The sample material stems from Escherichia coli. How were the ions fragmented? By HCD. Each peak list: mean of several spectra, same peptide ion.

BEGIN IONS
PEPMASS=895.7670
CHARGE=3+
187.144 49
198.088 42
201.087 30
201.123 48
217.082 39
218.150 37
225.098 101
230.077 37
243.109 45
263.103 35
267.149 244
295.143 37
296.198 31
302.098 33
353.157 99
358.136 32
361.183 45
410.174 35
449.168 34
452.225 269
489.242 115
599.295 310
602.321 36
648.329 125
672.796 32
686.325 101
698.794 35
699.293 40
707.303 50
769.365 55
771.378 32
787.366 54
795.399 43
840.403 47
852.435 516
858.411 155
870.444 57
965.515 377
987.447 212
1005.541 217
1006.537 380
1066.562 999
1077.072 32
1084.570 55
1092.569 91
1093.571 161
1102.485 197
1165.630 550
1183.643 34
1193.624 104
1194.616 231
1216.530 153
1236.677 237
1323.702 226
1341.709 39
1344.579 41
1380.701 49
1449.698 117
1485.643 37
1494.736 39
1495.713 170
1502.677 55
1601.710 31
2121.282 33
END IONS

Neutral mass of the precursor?
2684.279 Da, calculated as (m/z − 1.00728) × 3.

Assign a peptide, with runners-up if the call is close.
HSQVFSTAEDNQSAVTIHV[Dioxidation]LQGER
How sure: 99%

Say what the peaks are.
mz,ion
361.18,y3
489.24,y4
602.32,y5
870.44,y7
1084.57,y9
1183.64,y10
1341.71,y12
225.10,b2
353.16,b3
452.23,b4
599.30,b5
686.33,b6
787.37,b7
858.41,b8
987.45,b9
1102.49,b10
1216.53,b11
1344.58,b12
672.80,b12++
1601.71,b15
852.44,y7-H2O
965.52,y8-H2O
1066.56,y9-H2O
1165.63,y10-H2O
1236.68,y11-H2O
1323.70,y12-H2O
769.37,b7-H2O
840.40,b8-H2O
707.30,b13-H2O++
201.09,int AE
201.12,int VT
230.08,int DN
243.11,int NQ
358.14,int DNQ

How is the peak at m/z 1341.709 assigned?
The peak at m/z 1341.709 is y12: the last 12 residues (SAVTIHVLQGER), charge 1+.

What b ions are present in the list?
b2, b3, b4, b5, b6, b7, b8, b9, b10, b11, b12 and b15.

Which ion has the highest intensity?
That peak, m/z 1066.562, is y9-H2O: the last 9 residues (TIHVLQGER), charge 1+ after loss of water.